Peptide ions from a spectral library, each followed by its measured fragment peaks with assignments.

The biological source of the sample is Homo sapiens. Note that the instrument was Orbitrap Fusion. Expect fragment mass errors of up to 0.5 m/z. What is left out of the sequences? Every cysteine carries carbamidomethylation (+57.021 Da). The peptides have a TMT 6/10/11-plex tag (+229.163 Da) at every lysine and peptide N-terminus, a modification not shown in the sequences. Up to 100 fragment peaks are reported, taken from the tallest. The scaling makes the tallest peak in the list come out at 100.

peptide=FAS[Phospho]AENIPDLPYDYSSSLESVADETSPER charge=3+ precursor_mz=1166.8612
366.07	6.7
401.16	6.9 [y3]
488.19	8.5 [y4]
718.43	6.3
815.25	5.2
833.34	13.2 [y7]
834.36	4.3 [y7 13C]
904.31	29.3 [y8]
905.31	10.4 [y8 13C]
920.36	10.0
921.35	11.1
922.35	5.2
929.31	6.2 [b6]
944.42	8.2 [b7-H3PO4 or b14-H2O(2+)]
945.46	5.1
1003.35	4.9 [y9]
1014.07	3.4
1023.87	3.8
1041.46	4.7 [b8-H3PO4]
1042.46	93.8 [b7]
1043.42	47.0 [b7 13C]
1044.47	6.7
1050.67	3.4
1057.47	4.1
1066.65	31.3 [y19(2+)]
1067.36	11.3
1082.20	4.0
1083.03	4.0
1085.66	3.8
1090.44	12.3 [y10]
1091.35	6.4 [y10 13C]
1093.92	3.3
1106.68	3.3
1108.33	4.7
1112.57	4.7
1113.45	7.4
1116.47	3.5
1122.46	3.9 [b8-NH3]
1123.49	5.0
1140.41	9.2 [b18(2+)]
1142.51	5.8
1146.62	8.9
1147.59	3.8
1149.56	3.8
1150.60	7.3
1151.52	4.1
1153.64	4.6
1155.16	14.5
1156.42	4.6
1196.64	3.2
1205.52	3.6
1209.59	3.7
1211.37	4.8
1219.53	7.6 [y11]
1220.43	11.5 [y22-NH3(2+) or y22-H2O(2+)]
1221.31	5.7
1222.11	8.9
1223.06	5.3
1227.23	3.6
1229.30	100.0 [y22(2+)]
1230.05	26.1
1231.40	5.7
1240.02	4.5
1254.35	5.4
1255.49	3.7
1258.26	5.6
1281.35	5.8
1284.80	3.4 [b22-H3PO4(2+)]
1285.75	5.1 [y23(2+)]
1289.32	16.5 [b21-H2O(2+)]
1290.11	18.8
1298.14	5.2 [b21(2+)]
1325.19	4.3
1336.91	3.8
1342.81	5.5
1367.52	37.1 [b10]
1368.49	26.4 [b10 13C]
1369.49	6.3
1379.85	11.7
1380.78	3.9
1385.16	3.4
1386.14	3.7
1419.71	4.4 [y13]
1433.98	22.5 [y26-NH3(2+) or y26-H2O(2+)]
1435.83	3.5
1455.64	3.8 [b24(2+)]
1486.26	9.9
1487.21	5.0
1488.20	4.0
1494.70	4.5
1506.58	9.3 [y14]
1532.02	3.4
1535.56	5.8
1536.59	6.2
1541.31	6.6
1550.08	3.3
1567.03	11.0
1567.74	13.8
1625.51	5.3
1970.47	3.7
Confidence: secure, 99%

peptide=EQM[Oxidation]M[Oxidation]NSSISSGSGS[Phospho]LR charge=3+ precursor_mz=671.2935
156.99	3.9
173.05	5.7
175.07	11.5 [y1]
230.11	4.0
262.08	4.6
288.13	7.6 [y2]
309.32	3.6
317.74	26.3 [b3(2+)]
329.99	3.9
359.09	6.2 [b1]
367.45	3.5
376.20	4.3
384.29	7.3
391.34	16.8 [b4(2+)]
393.37	4.9
394.17	4.1
407.59	4.4
408.73	3.1
414.09	8.1 [y4-H3PO4]
416.38	18.6
417.24	3.2
425.72	13.9
427.96	5.0
434.13	4.6
434.74	4.0
437.20	3.6
440.16	4.3
448.37	20.3 [b5(2+)]
449.17	3.6
451.23	5.4
459.51	8.5
460.16	10.6
468.89	3.4
471.82	4.0
477.03	3.2
480.66	3.7
482.91	9.1
485.86	7.0
487.20	20.4 [b2]
488.18	6.0 [b2 13C]
491.89	22.5 [b6(2+)]
494.37	3.8
501.21	5.6 [y5-H3PO4]
502.18	3.2
504.28	4.5
508.82	5.0
512.37	6.7
517.85	6.3
526.43	4.9
542.22	3.3
543.36	3.2
551.28	3.3
558.24	20.2 [y6-H3PO4]
559.24	9.5
570.21	4.0
573.92	7.2
582.96	4.6
599.38	3.1
613.90	9.3
622.57	100.0
623.43	4.2
631.51	10.8
634.18	22.0 [b3]
635.17	14.2
645.26	20.5 [y7-H3PO4]
646.24	12.8
656.16	6.5 [y6]
657.16	4.0
662.53	3.5
696.32	5.6
714.29	5.3
715.24	4.0
717.29	3.2
718.27	3.4
732.27	51.9 [y8-H3PO4]
733.22	38.8
734.14	5.9
743.15	7.1 [y7]
781.25	7.3 [b4]
782.27	6.1
830.29	10.0 [y8]
831.30	12.0
832.24	5.3
845.32	9.8 [y9-H3PO4]
846.33	7.7
895.27	4.6 [b5]
896.26	4.1
932.40	9.4 [y10-H3PO4]
933.37	10.2
983.27	4.5
987.29	3.2
988.26	3.4
1005.28	3.1
1006.34	3.2
1020.38	4.0
1051.31	7.7
1052.32	10.0 [b7-NH3]
1069.34	6.1 [b7]
1070.35	6.9
1118.32	3.2
Confidence: probable, 95%
Not ruled out: EQM[Oxidation]M[Oxidation]NSSISSGS[Phospho]GSLR, outside chance, 5%

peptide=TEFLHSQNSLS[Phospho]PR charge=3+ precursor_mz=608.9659
166.17	1.6
175.00	9.2 [y1]
216.04	2.6
224.98	3.0
230.06	3.8
255.10	2.4 [y2-NH3]
272.11	53.8 [y2]
273.07	2.1
307.05	1.8
323.99	2.7
331.28	3.1 [b1]
341.10	2.0 [y3-H3PO4]
365.93	1.7
366.94	1.7
376.26	3.8
407.16	2.2
415.15	6.1
429.25	18.4 [b5(2+)]
435.43	1.8
449.80	4.8
454.23	4.3 [y4-H3PO4]
458.79	5.8
460.18	9.2 [b2]
463.51	5.8
464.14	3.7
472.58	21.1 [b6(2+)]
481.24	3.8
486.89	3.1
495.18	3.6
498.31	1.6
504.24	10.8 [y9-H3PO4(2+)]
505.10	1.9
508.78	2.4
512.25	1.8
514.20	2.1
522.94	4.0
524.15	2.0
527.68	6.3
536.68	10.6 [b7(2+)]
541.28	6.5 [y5-H3PO4]
549.51	1.8
551.44	1.9
552.20	2.7 [y4]
555.43	3.5
559.99	3.0
564.47	12.5
570.39	55.1
571.25	1.8
574.03	1.6
575.68	1.8
576.31	100.0 [precursor-H3PO4(3+)]
577.01	4.3
578.55	2.5
579.56	7.5
582.29	12.0
584.72	2.3
593.81	11.4 [b8(2+)]
597.13	1.8
602.87	3.0
606.37	1.7
620.12	2.0
623.24	3.3
628.42	6.0
634.21	2.4
637.24	6.2 [b9(2+)]
645.23	3.1
655.29	16.1 [y6-H3PO4]
666.23	2.0
670.85	2.2
678.37	1.7
684.73	1.6
692.29	8.7 [a4]
710.52	2.9
719.41	9.0
720.30	56.1 [b4]
721.27	3.7 [b4 13C]
728.32	13.8 [b11-H3PO4(2+)]
753.37	1.9
759.00	2.4
762.32	2.9
765.27	2.3
766.42	4.3
767.57	1.6
768.35	1.7
778.04	2.7
783.33	11.6 [y7-H3PO4]
785.46	4.6
786.97	2.8
829.41	3.9
835.51	2.7
853.39	4.9
857.40	6.7 [b5]
864.05	2.8
870.36	35.8 [y8-H3PO4]
871.24	2.2 [y8-H3PO4 13C]
888.28	2.3
944.41	2.5 [b6]
968.31	1.9 [y8]
1007.34	3.3
1008.23	1.8
Confidence: secure, 98%